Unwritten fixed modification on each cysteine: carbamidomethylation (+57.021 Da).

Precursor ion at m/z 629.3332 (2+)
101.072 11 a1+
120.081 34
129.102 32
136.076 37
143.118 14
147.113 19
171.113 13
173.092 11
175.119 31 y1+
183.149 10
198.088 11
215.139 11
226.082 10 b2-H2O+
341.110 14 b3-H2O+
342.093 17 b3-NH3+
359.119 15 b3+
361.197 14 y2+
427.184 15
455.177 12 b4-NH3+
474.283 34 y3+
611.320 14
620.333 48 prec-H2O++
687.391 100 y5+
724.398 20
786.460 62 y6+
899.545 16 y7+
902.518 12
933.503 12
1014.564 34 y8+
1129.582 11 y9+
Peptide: QDDLVNVIWR
Confidence: confident
Runners-up: none
Chemical formula: C56H88N16O17; Calculated monoisotopic mass: 1256.6513 Da; Share of listed intensity explained: 62%; Cleavages seen: 8 of 9

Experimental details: Digestion: trypsin. Data acquired on Q Exactive.